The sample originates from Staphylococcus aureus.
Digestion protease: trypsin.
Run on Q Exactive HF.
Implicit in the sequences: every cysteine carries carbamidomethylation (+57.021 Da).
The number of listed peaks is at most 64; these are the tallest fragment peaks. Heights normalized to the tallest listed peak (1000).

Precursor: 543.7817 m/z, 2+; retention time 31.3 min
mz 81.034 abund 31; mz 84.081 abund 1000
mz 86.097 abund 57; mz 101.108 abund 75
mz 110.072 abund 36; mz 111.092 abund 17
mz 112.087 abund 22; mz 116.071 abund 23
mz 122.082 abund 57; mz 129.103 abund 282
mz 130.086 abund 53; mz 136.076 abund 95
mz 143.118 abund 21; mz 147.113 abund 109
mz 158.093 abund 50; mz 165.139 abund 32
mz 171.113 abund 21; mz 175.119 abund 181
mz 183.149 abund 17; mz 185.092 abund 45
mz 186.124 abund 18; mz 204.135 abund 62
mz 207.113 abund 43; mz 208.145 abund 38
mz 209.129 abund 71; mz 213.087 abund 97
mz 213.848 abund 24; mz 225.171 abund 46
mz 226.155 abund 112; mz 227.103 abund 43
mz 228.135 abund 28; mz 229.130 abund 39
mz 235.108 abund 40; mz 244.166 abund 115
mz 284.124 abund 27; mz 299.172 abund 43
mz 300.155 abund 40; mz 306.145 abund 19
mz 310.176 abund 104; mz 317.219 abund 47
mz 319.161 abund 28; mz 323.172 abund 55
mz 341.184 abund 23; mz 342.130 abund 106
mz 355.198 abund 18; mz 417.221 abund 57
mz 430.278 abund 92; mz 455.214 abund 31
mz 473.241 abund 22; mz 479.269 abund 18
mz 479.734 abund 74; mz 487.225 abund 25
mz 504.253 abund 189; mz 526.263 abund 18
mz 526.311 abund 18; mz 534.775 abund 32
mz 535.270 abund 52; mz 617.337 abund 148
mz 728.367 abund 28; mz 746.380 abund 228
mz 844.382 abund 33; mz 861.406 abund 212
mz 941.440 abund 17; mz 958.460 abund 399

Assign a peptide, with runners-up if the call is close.
KPDELSGGQR (firm, 99%)

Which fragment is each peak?
84.08  imm K-NH3
86.10  imm L/I
101.11  a1
112.09  imm R-NH3
158.09  y1-NH3
175.12  y1
185.09  internal PD-CO
208.15  b2-H2O
209.13  b2-NH3
213.09  internal PD
226.16  b2
323.17  b3-H2O
341.18  b3
342.13  internal PDE
417.22  y4
455.21  internal PDEL
479.73  y9²⁺
487.23  y5-NH3
504.25  y5
534.78  precursor-H2O²⁺
535.27  precursor-NH3²⁺
617.34  y6
728.37  y7-H2O
746.38  y7
844.38  y8-NH3
861.41  y8
941.44  y9-NH3
958.46  y9